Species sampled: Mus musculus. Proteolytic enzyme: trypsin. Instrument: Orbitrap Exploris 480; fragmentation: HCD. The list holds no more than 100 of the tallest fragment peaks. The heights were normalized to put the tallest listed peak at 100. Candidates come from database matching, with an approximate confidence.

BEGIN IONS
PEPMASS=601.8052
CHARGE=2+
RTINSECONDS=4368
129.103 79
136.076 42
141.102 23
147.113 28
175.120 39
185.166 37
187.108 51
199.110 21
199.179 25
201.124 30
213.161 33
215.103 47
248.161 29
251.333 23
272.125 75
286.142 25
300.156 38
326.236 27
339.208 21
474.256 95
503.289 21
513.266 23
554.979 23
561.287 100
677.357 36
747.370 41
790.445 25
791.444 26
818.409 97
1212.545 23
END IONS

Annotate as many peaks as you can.
129.10: y1-H2O, 147.11: y1, 187.11: a2, 215.10: b2, 248.16: y2, 272.13: b3, 286.14: DGI internal, 474.26: y4, 561.29: y5, 747.37: y6, 818.41: y7

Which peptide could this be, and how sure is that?
VDGIAWSPETK [99%]

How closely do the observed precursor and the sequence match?
With a calculated m/z of 601.8062, the error comes to -1.7 ppm.

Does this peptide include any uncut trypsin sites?
Missed cleavages: none.

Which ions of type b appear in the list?
b2 and b3.